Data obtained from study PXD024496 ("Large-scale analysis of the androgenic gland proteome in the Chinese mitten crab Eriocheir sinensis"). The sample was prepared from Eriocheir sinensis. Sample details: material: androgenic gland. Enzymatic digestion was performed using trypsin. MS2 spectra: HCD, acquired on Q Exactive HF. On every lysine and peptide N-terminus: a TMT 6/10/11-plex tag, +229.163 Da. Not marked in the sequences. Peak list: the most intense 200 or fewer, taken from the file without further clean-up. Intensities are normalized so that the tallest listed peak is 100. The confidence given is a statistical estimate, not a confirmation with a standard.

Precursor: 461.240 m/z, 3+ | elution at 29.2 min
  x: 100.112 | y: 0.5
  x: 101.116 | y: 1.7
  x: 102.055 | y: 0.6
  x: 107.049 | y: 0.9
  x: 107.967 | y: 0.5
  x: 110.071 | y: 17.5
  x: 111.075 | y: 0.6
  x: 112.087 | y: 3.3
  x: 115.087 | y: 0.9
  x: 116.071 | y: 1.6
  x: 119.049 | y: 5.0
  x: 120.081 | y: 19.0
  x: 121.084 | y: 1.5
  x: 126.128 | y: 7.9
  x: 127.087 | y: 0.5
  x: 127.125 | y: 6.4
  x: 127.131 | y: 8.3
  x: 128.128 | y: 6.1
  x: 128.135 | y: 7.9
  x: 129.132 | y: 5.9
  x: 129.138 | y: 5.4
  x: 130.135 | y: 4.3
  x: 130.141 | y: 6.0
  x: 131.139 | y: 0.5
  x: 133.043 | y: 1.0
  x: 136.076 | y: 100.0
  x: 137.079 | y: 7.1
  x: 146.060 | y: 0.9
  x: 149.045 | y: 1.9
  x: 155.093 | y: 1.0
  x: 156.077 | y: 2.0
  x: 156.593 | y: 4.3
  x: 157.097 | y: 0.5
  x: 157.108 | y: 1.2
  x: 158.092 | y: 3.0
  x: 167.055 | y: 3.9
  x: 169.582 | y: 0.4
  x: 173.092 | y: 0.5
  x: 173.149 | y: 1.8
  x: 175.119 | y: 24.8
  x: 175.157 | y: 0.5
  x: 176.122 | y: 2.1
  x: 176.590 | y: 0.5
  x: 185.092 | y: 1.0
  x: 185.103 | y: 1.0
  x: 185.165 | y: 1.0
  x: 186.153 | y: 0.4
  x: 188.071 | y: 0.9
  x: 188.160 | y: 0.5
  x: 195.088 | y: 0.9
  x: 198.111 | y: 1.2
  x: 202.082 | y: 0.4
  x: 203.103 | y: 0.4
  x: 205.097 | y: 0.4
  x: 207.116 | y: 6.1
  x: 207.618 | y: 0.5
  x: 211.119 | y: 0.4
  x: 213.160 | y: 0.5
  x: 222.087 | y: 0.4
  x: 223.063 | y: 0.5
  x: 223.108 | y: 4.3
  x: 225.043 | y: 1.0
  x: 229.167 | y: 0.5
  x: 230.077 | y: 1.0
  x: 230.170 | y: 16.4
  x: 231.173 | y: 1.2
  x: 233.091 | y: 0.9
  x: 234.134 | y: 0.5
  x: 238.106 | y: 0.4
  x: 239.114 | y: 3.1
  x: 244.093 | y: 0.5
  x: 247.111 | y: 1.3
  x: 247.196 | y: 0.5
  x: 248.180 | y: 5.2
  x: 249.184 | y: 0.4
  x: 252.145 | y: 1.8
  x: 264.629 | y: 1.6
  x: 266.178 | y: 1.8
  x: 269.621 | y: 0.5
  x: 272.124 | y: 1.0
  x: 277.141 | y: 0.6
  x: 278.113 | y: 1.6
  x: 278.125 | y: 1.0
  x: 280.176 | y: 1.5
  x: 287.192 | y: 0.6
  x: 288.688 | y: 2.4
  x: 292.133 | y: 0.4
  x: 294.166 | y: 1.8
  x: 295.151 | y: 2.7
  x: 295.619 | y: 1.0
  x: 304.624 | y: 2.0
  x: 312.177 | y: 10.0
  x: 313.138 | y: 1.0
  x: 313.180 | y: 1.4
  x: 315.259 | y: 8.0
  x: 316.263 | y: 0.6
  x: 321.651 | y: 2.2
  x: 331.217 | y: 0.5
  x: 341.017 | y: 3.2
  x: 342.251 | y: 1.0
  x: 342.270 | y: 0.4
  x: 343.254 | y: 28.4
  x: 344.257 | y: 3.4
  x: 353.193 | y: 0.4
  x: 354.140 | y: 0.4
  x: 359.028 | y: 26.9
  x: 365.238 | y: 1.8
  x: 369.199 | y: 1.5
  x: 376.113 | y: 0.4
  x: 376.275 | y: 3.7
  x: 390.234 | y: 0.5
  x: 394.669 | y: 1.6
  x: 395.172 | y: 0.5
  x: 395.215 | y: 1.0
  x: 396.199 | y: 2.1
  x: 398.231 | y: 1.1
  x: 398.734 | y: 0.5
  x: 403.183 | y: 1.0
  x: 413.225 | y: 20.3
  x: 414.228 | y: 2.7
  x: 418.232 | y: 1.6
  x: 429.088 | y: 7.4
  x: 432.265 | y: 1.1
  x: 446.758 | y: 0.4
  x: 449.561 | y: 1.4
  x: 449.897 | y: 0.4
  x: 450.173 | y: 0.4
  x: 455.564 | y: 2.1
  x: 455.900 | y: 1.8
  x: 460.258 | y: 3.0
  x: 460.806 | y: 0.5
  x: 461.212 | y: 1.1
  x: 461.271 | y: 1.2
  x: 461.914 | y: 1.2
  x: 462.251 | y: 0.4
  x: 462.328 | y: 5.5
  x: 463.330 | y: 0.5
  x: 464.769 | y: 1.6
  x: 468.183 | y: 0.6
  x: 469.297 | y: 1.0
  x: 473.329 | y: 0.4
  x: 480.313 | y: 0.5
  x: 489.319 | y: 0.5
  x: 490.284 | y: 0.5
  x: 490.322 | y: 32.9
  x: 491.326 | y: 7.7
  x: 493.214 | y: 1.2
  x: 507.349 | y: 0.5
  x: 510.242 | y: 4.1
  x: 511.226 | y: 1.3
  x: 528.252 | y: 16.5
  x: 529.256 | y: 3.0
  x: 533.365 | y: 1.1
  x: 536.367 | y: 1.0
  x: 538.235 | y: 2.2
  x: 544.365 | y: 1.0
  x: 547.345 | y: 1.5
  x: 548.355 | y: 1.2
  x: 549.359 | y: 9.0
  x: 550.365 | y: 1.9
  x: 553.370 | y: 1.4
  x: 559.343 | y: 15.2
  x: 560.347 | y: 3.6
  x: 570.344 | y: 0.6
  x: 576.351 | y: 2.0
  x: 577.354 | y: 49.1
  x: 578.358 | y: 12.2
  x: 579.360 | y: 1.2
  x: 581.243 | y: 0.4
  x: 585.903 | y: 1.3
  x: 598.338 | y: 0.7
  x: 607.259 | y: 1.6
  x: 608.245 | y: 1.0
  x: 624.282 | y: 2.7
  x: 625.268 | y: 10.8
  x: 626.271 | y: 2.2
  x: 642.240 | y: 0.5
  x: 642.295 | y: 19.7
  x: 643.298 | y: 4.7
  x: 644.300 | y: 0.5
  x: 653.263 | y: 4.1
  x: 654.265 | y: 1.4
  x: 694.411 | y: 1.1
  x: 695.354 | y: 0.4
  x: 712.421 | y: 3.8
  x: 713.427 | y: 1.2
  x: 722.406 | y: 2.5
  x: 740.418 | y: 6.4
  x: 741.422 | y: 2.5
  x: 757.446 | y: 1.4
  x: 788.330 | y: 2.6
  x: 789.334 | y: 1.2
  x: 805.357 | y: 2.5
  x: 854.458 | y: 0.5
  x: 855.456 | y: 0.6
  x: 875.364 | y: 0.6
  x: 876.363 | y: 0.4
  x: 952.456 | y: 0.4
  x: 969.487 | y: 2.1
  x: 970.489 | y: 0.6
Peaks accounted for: 110.071 [imm(H)]; 111.075 [imm(H) isotope]; 112.087 [imm(R-NH3)]; 120.081 [imm(F)]; 121.084 [imm(F) isotope]; 126.128 [tag reporter]; 127.125 [tag reporter]; 127.131 [tag reporter]; 128.128 [tag reporter]; 128.135 [tag reporter]; 129.132 [tag reporter]; 129.138 [tag reporter]; 130.135 [tag reporter]; 130.141 [tag reporter]; 131.139 [tag reporter]; 136.076 [imm(Y)]; 137.079 [imm(Y) isotope]; 156.593 [y2++]; 157.108 [y1-H2O]; 158.092 [y1-NH3]; 175.119 [y1]; 176.122 [y1 isotope]; 198.111 [y3-H2O++]; 202.082 [internal ND-CO]; 207.116 [y3++]; 207.618 [y3++ isotope]; 211.119 [internal TH-CO]; 230.077 [internal ND]; 230.170 [intact tag]; 231.173 [intact tag isotope]; 239.114 [internal TH]; 264.629 [y4++]; 278.113 [internal YN]; 294.166 [y2-H2O]; 295.151 [y2-NH3]; 312.177 [y2]; 313.138 [y5-NH3++]; 313.180 [y2 isotope]; 315.259 [a1]; 316.263 [a1 isotope]; 321.651 [y5++]; 343.254 [b1]; 344.257 [b1 isotope]; 354.140 [internal DTH]; 394.669 [y6-NH3++]; 395.172 [y6-NH3++ isotope]; 395.215 [y3-H2O]; 396.199 [y3-NH3]; 403.183 [y6++]; 413.225 [y3]; 414.228 [y3 isotope]; 455.564 [precursor-NH3+++]; 455.900 [precursor-NH3+++ isotope]; 468.183 [internal NDTH]; 490.322 [b2]; 491.326 [b2 isotope]; 510.242 [y4-H2O]; 511.226 [y4-NH3]; 528.252 [y4]; 529.256 [y4 isotope]; 549.359 [a3]; 550.365 [a3 isotope]; 559.343 [b3-H2O]; 560.347 [b3-H2O isotope]; 577.354 [b3]; 578.358 [b3 isotope]; 579.360 [b3 2nd isotope]; 624.282 [y5-H2O]; 625.268 [y5-NH3]; 626.271 [y5-NH3 isotope]; 642.295 [y5]; 643.298 [y5 isotope]; 644.300 [y5 2nd isotope]; 712.421 [a4]; 713.427 [a4 isotope]; 722.406 [b4-H2O]; 740.418 [b4]; 741.422 [b4 isotope]; 788.330 [y6-NH3]; 789.334 [y6-NH3 isotope]; 805.357 [y6]; 854.458 [b5]; 855.456 [b5 isotope]; 875.364 [y7-NH3]; 876.363 [y7-NH3 isotope]; 952.456 [b6-NH3]; 969.487 [b6]; 970.489 [b6 isotope]
Rank 1: LFSYNDTHR
Certainty: confident
Could also be: n/a
Formula: C59[13C]4H93N16[15N]O18; Calculated monoisotopic mass: 1380.6989 Da; Share of listed intensity explained: 78%; Bond coverage: 8 of 8; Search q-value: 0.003; From protein: Catalase (I6LKQ4); Neutral mass: 1380.698 Da; Order not shown by the fragments: none